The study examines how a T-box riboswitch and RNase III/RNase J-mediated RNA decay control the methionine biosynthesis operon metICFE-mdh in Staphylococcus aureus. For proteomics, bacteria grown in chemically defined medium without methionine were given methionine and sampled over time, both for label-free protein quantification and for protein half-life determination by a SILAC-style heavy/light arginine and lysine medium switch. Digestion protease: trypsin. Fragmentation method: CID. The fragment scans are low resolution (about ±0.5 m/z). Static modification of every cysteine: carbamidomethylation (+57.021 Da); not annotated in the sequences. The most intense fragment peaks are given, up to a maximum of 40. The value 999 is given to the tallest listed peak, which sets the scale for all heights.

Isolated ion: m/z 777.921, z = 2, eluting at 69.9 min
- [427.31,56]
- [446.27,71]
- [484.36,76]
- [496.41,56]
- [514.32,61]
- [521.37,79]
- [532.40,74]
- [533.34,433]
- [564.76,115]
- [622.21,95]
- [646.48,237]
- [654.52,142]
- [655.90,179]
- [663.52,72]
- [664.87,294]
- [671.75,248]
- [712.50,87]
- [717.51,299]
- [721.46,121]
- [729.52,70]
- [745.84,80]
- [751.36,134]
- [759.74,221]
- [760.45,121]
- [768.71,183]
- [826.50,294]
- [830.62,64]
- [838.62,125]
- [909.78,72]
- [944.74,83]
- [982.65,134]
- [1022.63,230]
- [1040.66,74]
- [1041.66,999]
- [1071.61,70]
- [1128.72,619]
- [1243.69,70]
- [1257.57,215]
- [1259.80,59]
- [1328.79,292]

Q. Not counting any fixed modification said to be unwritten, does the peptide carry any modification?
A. Yes. Modification entry: a heavy SILAC label on R15.

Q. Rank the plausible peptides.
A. ILAESPNLAISSSSR[+10.0083], near certain

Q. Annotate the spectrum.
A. b4 at 427.31, y4 at 446.27, b5-H2O at 496.41, b5 at 514.32, y10 2+ at 521.37, y5 at 533.34, y6 at 646.48, y13 2+ at 664.87, y14-H2O 2+ at 712.50, y7 at 717.51, y14 2+ at 721.46, y8 at 830.62, b8 at 838.62, b9 at 909.78, y9 at 944.74, b10 at 1022.63, y10 at 1041.66, y11 at 1128.72, y13 at 1328.79